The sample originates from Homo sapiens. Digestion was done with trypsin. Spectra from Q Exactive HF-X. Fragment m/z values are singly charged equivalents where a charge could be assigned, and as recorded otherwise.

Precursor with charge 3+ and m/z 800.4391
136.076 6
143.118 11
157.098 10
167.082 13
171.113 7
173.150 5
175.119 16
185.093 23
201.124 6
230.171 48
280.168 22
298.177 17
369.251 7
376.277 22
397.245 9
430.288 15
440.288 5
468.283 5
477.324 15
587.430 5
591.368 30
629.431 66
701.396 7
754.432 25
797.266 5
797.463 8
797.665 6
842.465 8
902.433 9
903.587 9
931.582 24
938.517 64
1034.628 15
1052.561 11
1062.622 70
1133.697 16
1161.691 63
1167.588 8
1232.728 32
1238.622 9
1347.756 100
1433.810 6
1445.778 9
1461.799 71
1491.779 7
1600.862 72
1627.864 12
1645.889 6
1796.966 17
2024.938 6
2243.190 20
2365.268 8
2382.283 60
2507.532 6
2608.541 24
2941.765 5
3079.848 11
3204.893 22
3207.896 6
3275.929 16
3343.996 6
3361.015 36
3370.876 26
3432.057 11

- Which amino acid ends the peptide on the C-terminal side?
  That is lysine (K).

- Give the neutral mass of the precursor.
  By the relation M = (m/z − 1.00728) × 3, M is 2398.295 Da.

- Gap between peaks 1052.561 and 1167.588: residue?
  Spacing 115.027 -> aspartate (D), residue mass 115.027.

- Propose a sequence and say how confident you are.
  1. [+229.1629]-K[+229.1629]LC[+57.0215]AMVADNPSYNTK[+229.1629], near certain

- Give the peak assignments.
  Y immonium (136.076), internal-VA-CO (143.118), internal-PS-CO (157.098), internal-PS-H2O (167.082), internal-VA (171.113), internal-PS (185.093), whole tag (230.171), y1 (376.277), y2 (477.324), b1 (587.430), y3 (591.368), y4 (754.432), a4 (903.587), b4 (931.582), y6 (938.517), a5 (1034.628), y7 (1052.561), b5 (1062.622), a6 (1133.697), b6 (1161.691), y8 (1167.588), b7 (1232.728), y9 (1238.622), b8 (1347.756), a9 (1433.810), b9 (1461.799), b11-H2O (1627.864), b11 (1645.889)

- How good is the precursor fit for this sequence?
  Error -0.1 ppm vs. calculated m/z 800.4392.